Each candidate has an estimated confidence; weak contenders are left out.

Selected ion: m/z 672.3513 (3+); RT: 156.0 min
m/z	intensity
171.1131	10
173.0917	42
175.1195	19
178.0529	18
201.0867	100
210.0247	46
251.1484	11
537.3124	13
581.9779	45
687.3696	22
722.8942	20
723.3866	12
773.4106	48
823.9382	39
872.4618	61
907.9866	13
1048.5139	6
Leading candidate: AEAPTTASIQNSLDKIAER
Confidence: 0.90
Other contenders: none
Modified residues: none
Formula: C84H143N25O32
Precursor mass error: -0.5 ppm
Share of listed intensity explained: 78%
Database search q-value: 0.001
Source protein: Mechanosensitive channel protein, intermediate (Smaller, MscS-like) conductance, K+ efflux (kefA, Q88CW3)
Location: 25-43
Peptide ends: one end was not made by the enzyme
Residues the ladder does not order: A1-E2, S8-E18
Ions assigned: 173.09 a2; 175.12 y1; 201.09 b2; 581.98 y16+++; 687.37 y12++; 722.89 y13++; 773.41 y14++; 823.94 y15++; 872.46 y16++; 907.99 y17++

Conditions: Species: Pseudomonas putida KT2440. Conditions of this sample: strain: PaW85 (KT2440 isogenic); material: whole cells; genotype: truA deletion; medium: M9 glucose + casamino acids; time: mid-log phase. Peptides were generated by digestion with trypsin. For these measurements the instrument was LTQ Orbitrap XL.